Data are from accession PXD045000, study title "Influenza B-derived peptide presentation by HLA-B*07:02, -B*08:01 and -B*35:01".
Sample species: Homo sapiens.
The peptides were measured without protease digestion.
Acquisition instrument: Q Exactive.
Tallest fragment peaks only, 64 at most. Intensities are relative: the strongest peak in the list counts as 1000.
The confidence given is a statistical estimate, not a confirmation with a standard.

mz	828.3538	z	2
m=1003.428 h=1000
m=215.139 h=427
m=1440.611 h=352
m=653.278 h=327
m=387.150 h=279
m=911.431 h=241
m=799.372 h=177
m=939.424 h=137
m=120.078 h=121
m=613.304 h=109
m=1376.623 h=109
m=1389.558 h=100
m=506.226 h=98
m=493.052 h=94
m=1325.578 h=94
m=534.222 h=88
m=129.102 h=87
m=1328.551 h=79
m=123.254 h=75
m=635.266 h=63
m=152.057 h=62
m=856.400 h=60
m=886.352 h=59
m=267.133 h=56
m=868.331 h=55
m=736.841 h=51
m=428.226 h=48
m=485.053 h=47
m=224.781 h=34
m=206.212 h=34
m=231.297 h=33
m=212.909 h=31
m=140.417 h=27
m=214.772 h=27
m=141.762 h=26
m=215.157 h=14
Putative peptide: DRGVGQGEGM[+15.9949]PSSDFT (prob. 90%)
Elemental formula: C66H102N20O28S | Theoretical neutral mass: 1654.6893 Da | From protein: Free fatty acid receptor 2 (FFAR2, O15552) | Residues: 313-328 | Species: Homo sapiens | Precursor neutral mass: 1654.693 Da
Labelled peaks: 120.08 [immonium F], 267.13 [y2], 387.15 [internal PSSD], 428.23 [b4], 534.22 [internal PSSDF], 613.30 [b6], 635.27 [y6-H2O], 653.28 [y6], 799.37 [b8], 856.40 [b9], 939.42 [b10-CH4SO], 1003.43 [b10], 1325.58 [b14-CH4SO], 1389.56 [b14]